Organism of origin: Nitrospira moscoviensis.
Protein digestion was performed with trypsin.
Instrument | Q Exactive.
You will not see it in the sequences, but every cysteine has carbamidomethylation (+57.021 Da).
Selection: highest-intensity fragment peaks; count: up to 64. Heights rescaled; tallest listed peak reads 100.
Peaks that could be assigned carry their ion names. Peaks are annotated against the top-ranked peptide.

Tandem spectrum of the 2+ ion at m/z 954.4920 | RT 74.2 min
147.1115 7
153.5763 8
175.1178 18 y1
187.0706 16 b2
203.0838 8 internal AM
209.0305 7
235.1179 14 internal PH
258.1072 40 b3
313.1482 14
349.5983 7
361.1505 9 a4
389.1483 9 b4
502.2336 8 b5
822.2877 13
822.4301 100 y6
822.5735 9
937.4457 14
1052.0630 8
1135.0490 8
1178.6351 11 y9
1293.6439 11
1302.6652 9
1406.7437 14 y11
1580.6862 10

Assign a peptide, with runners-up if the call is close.
ADAMLLDLKDPHWLNR
Estimated confidence: 0.99

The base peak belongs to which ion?
The peak at m/z 822.4301 is y6: the last 6 residues (PHWLNR), charge 1+.

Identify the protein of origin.
HEAT repeat domain-containing protein (NITMOv2_4495, A0A0K2GJ17), residues 101 to 116.